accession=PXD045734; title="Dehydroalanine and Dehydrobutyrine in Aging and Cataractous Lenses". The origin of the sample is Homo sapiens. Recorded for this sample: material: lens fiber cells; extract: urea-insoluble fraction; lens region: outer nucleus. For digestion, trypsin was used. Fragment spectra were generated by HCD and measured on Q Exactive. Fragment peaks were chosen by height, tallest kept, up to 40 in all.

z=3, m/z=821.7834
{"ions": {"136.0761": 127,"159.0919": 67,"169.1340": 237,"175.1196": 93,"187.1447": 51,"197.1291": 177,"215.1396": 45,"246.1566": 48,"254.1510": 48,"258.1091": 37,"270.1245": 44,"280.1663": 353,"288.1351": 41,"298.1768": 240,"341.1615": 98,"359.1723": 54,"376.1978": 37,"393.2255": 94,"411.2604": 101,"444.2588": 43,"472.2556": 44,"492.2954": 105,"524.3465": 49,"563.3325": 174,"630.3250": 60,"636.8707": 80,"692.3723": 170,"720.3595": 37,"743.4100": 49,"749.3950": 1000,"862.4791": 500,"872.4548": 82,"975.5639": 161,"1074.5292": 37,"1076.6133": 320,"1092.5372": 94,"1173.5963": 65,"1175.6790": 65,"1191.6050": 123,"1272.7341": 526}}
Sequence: WTAISALEYGVPVTLIGEAVFAR
Certainty: 0.99
Modifications: none
Monoisotopic mass: 2462.3209 Da
Mass error: +3.0 ppm
Matched intensity: 99%
Cleavages seen: 19 of 22
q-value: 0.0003
Protein: 6-phosphogluconate dehydrogenase, decarboxylating (PGD, P52209)
Organism: Homo sapiens
Precursor neutral mass: 2462.328 Da
Order not shown by the fragments: W1-T2, S5-A6, Y9-G10
Peak annotations: 136.0761 is immonium Y; 159.0919 is immonium W; 169.1340 is VP-28 internal; 175.1196 is y1; 187.1447 is TL-28 internal; 197.1291 is VP internal; 215.1396 is TL internal; 246.1566 is y2; 254.1510 is GVP internal; 258.1091 is GEA internal; 270.1245 is b2-18; 280.1663 is PVT-18 internal; 288.1351 is b2; 298.1768 is PVT internal; 341.1615 is b3-18; 359.1723 is b3; 376.1978 is y3-17; 393.2255 is y3; 411.2604 is PVTL internal; 444.2588 is a4; 472.2556 is b4; 492.2954 is y4; 524.3465 is PVTLI internal; 563.3325 is y5; 630.3250 is b6; 636.8707 is y12^2; 692.3723 is y6; 743.4100 is b7; 749.3950 is y7; 862.4791 is y8; 872.4548 is b8; 975.5639 is y9; 1074.5292 is b10-18; 1076.6133 is y10; 1092.5372 is b10; 1173.5963 is b11-18; 1175.6790 is y11; 1191.6050 is b11; 1272.7341 is y12